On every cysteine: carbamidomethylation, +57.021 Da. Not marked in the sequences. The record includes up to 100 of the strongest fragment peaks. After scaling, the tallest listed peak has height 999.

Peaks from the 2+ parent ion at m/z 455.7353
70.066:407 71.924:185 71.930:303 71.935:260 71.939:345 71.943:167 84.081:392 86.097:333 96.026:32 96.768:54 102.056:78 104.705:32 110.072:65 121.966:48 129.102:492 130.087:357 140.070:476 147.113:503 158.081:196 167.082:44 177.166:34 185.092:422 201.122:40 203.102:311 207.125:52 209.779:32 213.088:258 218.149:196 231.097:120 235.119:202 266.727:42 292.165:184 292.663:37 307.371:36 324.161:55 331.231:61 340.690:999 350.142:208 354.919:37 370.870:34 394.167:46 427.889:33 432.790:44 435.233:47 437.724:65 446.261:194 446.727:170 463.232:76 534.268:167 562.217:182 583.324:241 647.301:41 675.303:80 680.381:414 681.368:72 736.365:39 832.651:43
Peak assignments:
147.113: y1
218.149: y2
331.231: y3
446.261: y4
583.324: y5
292.165: y5++
680.381: y6
340.690: y6++
231.097: b2
129.102: y1-H2O
130.087: y1-NH3
201.122: y2-NH3
213.088: b2-H2O
562.217: b5-H2O
675.303: b6-H2O
102.056: a1
203.102: a2
446.727: parent-H2O++
207.125: internal PH-CO
235.119: internal PH
463.232: internal PHDI
534.268: internal PHDIA
70.066: imm(P)
84.081: imm(K-NH3)
86.097: imm(L/I)
110.072: imm(H)
Interpretation: ETPHDIAK
Posterior probability: 99%
Close rivals: none
Mods: none | Monoisotopic mass: 909.4556 Da | Error: +0.5 ppm | Share of listed intensity explained: 65% | Cleavages seen: 6 of 7 | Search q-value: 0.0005 | Taxon: Rattus norvegicus | Stretches of unproven order: E1-T2

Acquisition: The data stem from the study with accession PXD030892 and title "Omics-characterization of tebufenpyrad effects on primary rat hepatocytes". The sample derives from Rattus norvegicus. The enzyme used for digestion was trypsin. Which instrument? Q Exactive.